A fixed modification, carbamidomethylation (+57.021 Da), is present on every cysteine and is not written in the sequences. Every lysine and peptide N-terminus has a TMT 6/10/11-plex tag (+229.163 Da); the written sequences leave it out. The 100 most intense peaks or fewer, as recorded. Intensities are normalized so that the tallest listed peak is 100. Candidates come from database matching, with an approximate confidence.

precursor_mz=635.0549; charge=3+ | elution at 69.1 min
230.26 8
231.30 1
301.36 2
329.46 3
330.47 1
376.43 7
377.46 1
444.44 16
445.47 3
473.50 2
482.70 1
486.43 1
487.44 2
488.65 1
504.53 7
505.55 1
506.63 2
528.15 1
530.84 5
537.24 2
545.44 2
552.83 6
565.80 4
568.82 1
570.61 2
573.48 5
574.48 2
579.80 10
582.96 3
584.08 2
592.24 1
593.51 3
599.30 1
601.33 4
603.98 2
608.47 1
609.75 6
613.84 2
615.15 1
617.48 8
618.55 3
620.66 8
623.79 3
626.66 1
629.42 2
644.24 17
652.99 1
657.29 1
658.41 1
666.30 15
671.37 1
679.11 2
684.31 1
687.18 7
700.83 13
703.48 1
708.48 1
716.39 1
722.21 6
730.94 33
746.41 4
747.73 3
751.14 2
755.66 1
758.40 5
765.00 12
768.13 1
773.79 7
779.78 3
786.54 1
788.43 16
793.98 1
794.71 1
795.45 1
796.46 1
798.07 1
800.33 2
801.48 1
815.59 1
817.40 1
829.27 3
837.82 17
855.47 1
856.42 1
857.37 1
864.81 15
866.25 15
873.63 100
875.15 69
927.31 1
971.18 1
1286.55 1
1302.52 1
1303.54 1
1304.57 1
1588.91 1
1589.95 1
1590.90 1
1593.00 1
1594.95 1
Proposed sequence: VDELNKEIQK
P(correct): 99%
Modifications: only the fixed ones
Elemental formula: C76[13C]12H150N17[15N]3O25
Theoretical neutral mass: 1902.1395 Da
Matched intensity: 32%
Bonds covered: 8 of 9
From protein: Formin-binding protein 1 (FNBP1, Q96RU3)
Position in protein: 418-427
Species: Homo sapiens
Precursor neutral mass: 1902.143 Da
Order not fixed by the main ion series: N5-K6
Fragment ions: 376.43 = y1 | 504.53 = y2 | 617.48 = y3 | 609.75 = y6^2+ | 666.30 = y7^2+ | 730.94 = y8^2+ | 788.43 = y9^2+ | 329.46 = b1 | 444.44 = b2 | 573.48 = b3 | 579.80 = b6^2+ | 644.24 = b7^2+ | 700.83 = b8^2+ | 301.36 = a1 | 629.42 = precursor-H2O^3+ | 377.46 = y1 13C | 445.47 = b2 13C | 505.55 = y2 13C | 574.48 = b3 13C | 618.55 = y3 13C

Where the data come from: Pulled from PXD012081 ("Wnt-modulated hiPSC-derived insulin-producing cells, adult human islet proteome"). Origin (species): Homo sapiens. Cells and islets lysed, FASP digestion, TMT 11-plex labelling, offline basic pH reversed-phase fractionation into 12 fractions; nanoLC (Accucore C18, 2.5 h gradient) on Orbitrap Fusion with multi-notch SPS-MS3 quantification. The protease used was trypsin. Mass spectrometer: Orbitrap Fusion. Fragmentation method: CID. Fragment tolerance: 0.5 m/z.